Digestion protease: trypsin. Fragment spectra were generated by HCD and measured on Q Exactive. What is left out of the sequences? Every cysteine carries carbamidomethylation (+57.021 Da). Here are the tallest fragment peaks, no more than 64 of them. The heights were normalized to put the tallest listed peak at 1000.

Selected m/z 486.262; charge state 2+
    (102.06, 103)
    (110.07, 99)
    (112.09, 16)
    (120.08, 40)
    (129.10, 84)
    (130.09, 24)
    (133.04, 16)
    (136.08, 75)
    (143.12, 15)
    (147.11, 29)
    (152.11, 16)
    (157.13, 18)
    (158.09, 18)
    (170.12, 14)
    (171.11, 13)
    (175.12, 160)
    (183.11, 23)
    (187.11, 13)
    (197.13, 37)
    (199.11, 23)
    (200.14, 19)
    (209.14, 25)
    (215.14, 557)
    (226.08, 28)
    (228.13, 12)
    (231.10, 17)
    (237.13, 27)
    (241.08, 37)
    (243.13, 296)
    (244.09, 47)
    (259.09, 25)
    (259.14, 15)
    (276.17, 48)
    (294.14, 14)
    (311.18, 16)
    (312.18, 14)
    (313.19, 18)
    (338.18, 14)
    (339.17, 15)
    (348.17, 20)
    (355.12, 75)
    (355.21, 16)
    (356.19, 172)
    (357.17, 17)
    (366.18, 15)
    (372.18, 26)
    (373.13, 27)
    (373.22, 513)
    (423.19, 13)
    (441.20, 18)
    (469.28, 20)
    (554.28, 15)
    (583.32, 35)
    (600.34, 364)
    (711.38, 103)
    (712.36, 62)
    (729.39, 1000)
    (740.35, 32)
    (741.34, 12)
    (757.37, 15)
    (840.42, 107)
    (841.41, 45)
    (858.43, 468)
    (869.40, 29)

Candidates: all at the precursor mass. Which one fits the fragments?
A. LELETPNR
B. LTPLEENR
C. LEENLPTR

Choice C, LEENLPTR. Matches among the b and y ions: 4 for A, 4 for B and 8 for C.

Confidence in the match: 0.99
Fragment assignments: imm(E) at 102.06 | imm(R-NH3) at 112.09 | y1-NH3 at 158.09 | int(PT-CO) at 171.11 | y1 at 175.12 | int(PT) at 199.11 | int(NL-CO) at 200.14 | a2 at 215.14 | int(EN-H2O) at 226.08 | int(NL) at 228.13 | int(EE-CO) at 231.10 | int(EE-H2O) at 241.08 | b2 at 243.13 | int(EN) at 244.09 | int(EE) at 259.09 | y2-NH3 at 259.14 | y2 at 276.17 | int(ENL-H2O) at 339.17 | int(EEN-H2O) at 355.12 | y3-H2O at 355.21 | y3-NH3 at 356.19 | int(ENL) at 357.17 | b3 at 372.18 | int(EEN) at 373.13 | y3 at 373.22 | y4-NH3 at 469.28 | y5-NH3 at 583.32 | y5 at 600.34 | y6-H2O at 711.38 | y6-NH3 at 712.36 | y6 at 729.39 | y7-H2O at 840.42 | y7-NH3 at 841.41 | y7 at 858.43